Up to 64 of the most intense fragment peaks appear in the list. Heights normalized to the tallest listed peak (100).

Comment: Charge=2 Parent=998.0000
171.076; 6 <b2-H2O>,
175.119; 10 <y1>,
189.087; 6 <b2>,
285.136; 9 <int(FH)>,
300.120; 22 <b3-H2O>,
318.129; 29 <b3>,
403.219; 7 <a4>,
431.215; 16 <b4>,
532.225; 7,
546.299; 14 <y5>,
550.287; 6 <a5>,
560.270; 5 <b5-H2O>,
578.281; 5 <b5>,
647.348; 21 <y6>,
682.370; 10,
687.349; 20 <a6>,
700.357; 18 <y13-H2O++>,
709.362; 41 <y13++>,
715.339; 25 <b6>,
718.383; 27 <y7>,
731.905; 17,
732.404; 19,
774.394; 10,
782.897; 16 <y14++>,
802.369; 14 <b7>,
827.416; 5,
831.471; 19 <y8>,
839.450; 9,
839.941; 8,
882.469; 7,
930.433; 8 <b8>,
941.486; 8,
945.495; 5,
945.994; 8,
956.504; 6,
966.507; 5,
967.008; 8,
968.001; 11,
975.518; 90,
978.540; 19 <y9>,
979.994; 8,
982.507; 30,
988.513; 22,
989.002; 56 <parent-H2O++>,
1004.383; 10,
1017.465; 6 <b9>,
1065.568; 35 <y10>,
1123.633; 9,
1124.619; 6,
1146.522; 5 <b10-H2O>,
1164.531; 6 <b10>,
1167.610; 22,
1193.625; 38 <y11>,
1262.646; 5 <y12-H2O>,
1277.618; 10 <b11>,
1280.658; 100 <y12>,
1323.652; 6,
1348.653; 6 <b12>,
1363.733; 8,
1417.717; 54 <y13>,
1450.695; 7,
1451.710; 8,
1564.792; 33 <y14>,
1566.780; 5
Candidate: TSEIFHSQSFLATGSNLR (99%)
Chemical formula: C87H135N25O29 | Calculated mass: 1993.9858 Da | Precursor error: -0.2 ppm | Protein match: Septin-10 (SEPTIN10, Q9P0V9) | Protein positions: 426-443 | Species: Homo sapiens | Residues whose order the peaks leave open: T1-S2, G14-L17

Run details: This sample is of Homo sapiens origin. Sample conditions: run type: fraction series; strain: Hep3B; material: cells; health: hepatocellular carcinoma; method: Q Exactive, data-dependent LC-MS/MS; fraction: fraction 12. Fragmentation was done with HCD.